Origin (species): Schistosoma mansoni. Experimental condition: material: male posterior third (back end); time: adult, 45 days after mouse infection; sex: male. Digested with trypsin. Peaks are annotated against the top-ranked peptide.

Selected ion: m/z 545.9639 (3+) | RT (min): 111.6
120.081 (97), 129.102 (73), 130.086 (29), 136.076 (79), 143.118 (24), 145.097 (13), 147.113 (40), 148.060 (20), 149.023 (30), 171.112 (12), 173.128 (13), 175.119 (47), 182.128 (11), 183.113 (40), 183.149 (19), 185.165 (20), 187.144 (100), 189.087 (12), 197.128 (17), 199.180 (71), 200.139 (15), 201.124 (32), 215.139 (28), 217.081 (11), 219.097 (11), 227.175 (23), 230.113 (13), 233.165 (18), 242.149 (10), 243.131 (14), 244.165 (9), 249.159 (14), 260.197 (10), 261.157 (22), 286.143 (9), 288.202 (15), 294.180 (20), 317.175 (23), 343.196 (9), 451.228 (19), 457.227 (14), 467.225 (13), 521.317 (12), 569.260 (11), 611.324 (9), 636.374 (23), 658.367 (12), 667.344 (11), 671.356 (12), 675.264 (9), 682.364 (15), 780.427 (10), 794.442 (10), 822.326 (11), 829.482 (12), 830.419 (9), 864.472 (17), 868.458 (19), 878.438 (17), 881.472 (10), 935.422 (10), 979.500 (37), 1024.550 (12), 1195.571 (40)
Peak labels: y(1)+ at 147.113, y(2)+ at 261.157, y(5)+ at 658.367, y(8)+ at 979.500, y(10)+ at 1195.571, b(2)+ at 227.175, y(1)-H2O+ at 129.102, y(1)-NH3+ at 130.086, a(2)+ at 199.180, immonium F at 120.081, immonium Y at 136.076
Sequence: LLTISETGYHFLNK
Estimated probability: 0.99
Also possible: -
Chemical formula: C76H118N18O22; Monoisotopic mass: 1634.8668 Da; Precursor error: +1.9 ppm; Backbone bonds with an ion: 6 of 13; Neutral mass: 1634.870 Da